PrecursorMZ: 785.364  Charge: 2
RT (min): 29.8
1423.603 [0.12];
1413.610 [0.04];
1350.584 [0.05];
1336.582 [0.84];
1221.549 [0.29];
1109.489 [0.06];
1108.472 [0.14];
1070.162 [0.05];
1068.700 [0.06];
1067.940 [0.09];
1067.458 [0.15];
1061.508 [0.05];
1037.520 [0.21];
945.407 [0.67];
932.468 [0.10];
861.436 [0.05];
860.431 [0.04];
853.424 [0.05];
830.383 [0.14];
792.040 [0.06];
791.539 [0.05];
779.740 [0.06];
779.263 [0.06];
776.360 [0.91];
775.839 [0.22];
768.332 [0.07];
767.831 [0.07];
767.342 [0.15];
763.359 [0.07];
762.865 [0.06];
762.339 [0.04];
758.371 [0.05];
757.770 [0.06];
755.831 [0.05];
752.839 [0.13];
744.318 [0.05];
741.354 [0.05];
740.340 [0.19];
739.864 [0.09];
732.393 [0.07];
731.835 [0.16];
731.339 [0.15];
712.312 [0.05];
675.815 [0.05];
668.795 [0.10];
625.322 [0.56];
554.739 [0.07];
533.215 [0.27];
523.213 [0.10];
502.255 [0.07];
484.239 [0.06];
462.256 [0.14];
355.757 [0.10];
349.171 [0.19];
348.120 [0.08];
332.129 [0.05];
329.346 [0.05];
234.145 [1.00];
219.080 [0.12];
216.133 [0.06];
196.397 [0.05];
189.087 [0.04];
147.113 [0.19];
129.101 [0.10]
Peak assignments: 129.10 = y1-H2O; 147.11 = y1; 216.13 = y2-H2O; 234.15 = y2; 349.17 = y3; 462.26 = y4; 533.22 = b4; 554.74 = b9^2+; 625.32 = y5; 668.80 = b11^2+; 712.31 = b12^2+; 740.34 = y6; 776.36 = p-H2O^2+; 830.38 = b7; 853.42 = y7; 945.41 = b8; 1037.52 = y9; 1108.47 = b9; 1221.55 = b10; 1336.58 = b11; 1413.61 = y12; 1423.60 = b12
First choice: RC[Carbamidomethyl]SEPSIDYLDSK (confident, 99%)
Calculated mass: 1568.7141 Da; Matched intensity: 66%; Precursor neutral mass: 1568.713 Da

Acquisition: Recorded for this sample: run type: standard. The data were collected using HCD fragmentation. The sample consists of synthetic peptides.